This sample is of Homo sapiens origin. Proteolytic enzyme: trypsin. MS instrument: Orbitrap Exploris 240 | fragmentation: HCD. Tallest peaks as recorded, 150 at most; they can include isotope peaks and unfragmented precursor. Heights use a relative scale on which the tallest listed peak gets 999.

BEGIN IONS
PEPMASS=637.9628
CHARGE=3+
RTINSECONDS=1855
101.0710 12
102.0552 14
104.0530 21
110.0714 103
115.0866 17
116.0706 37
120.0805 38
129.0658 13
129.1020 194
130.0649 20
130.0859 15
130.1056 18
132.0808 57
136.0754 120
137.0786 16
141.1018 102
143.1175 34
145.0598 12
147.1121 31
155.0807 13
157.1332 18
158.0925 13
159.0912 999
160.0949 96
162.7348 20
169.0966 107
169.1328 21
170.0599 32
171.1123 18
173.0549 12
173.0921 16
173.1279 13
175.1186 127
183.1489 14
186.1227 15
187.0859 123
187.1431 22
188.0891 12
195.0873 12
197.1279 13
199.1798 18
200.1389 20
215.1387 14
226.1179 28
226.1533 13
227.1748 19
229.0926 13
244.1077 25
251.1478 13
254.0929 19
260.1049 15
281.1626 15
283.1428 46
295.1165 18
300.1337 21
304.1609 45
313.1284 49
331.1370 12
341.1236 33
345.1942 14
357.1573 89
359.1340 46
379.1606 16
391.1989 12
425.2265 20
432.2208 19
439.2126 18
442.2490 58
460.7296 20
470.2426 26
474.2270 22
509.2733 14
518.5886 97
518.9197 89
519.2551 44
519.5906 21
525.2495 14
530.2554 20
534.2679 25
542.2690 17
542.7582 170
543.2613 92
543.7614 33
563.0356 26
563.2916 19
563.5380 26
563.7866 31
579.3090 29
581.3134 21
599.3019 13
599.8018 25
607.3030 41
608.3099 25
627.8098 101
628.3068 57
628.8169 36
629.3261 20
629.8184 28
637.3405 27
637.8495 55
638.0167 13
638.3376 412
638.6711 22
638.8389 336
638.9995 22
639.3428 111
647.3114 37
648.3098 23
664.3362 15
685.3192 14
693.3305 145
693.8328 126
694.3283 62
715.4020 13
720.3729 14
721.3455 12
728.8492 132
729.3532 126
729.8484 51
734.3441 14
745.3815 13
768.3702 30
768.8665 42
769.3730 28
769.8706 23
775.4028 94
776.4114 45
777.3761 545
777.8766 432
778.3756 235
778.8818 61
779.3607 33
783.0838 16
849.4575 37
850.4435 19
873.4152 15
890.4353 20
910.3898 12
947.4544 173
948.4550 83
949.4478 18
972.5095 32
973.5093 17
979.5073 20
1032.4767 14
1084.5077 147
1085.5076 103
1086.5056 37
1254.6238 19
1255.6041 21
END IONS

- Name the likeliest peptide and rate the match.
  1) DGWPAMGIHGDKSQQER	99%

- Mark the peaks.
  175.12 y1 | 304.16 y2 | 432.22 y3 | 647.31 y5 | 775.40 y6 | 890.44 y7 | 947.45 y8 | 474.23 y8^2 | 1084.51 y9 | 542.76 y9^2 | 599.30 y10^2 | 1254.62 y11 | 627.81 y11^2 | 693.33 y12^2 | 728.85 y13^2 | 777.38 y14^2 | 518.59 y14^3 | 173.05 b2 | 359.13 b3 | 158.09 y1-NH3 | 542.27 y4-H2O | 873.42 y7-NH3 | 768.37 y14-H2O^2 | 768.87 y14-NH3^2 | 341.12 b3-H2O | 145.06 a2 | 331.14 a3 | 141.10 internal-PA-CO | 143.12 internal-GI-CO | 169.10 internal-PA | 171.11 internal-GI | 195.09 internal-HG | 244.11 internal-GW | 251.15 internal-IH | 260.10 internal-AMG | 357.16 internal-PAMG | 439.21 internal-MGIH | 470.24 internal-PAMGI | 607.30 internal-PAMGIH | 101.07 Imm-Q | 102.06 Imm-E | 104.05 Imm-M | 110.07 Imm-H | 159.09 Imm-W | 160.09 Imm-W 13C | 518.92 y14^3 13C | 519.26 y14^3 13C2 | 519.59 y14^3 13C3 | 543.26 y9^2 13C | 543.76 y9^2 13C2 | 608.31 internal-PAMGIH 13C | 628.31 y11^2 13C | 648.31 y5 13C | 693.83 y12^2 13C | 694.33 y12^2 13C2 | 729.35 y13^2 13C | 729.85 y13^2 13C2 | 769.37 y14-NH3^2 13C | 769.87 y14-NH3^2 13C2 | 776.41 y6 13C | 777.88 y14^2 13C | 778.38 y14^2 13C2 | 778.88 y14^2 13C3 | 948.46 y8 13C | 1085.51 y9 13C | 1086.51 y9 13C2